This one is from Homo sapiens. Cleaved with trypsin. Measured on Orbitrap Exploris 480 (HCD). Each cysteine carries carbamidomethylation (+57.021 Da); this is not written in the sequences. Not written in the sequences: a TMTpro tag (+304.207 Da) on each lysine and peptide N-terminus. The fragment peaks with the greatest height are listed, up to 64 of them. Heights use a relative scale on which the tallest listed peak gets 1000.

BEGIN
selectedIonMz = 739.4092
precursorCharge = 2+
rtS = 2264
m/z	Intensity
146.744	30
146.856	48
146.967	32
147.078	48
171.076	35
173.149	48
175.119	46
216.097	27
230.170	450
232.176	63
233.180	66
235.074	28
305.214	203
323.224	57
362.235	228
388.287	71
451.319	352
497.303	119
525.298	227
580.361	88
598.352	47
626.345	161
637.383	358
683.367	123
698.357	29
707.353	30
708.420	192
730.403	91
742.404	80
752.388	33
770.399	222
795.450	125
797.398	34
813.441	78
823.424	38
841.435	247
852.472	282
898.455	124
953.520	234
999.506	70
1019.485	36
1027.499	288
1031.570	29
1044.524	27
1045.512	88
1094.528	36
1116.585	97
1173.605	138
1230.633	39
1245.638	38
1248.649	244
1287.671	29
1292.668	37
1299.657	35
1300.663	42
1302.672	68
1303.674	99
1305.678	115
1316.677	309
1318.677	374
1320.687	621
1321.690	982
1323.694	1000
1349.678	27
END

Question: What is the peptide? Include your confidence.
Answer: GYTGSAGEK (almost certain, 99%)

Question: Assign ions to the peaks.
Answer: 216.097 (internal GSA); 305.214 (intact tag); 362.235 (b1); 451.319 (y1); 497.303 (a2); 525.298 (b2); 580.361 (y2); 598.352 (a3); 626.345 (b3); 637.383 (y3); 683.367 (b4); 708.420 (y4); 730.403 (parent-H2O(2+)); 742.404 (a5); 752.388 (b5-H2O); 770.399 (b5); 795.450 (y5); 813.441 (a6); 823.424 (b6-H2O); 841.435 (b6); 852.472 (y6); 898.455 (b7); 953.520 (y7); 999.506 (a8); 1027.499 (b8); 1116.585 (y8)

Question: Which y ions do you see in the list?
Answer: y1, y2, y3, y4, y5, y6, y7 and y8.

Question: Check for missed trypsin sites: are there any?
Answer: No site was missed.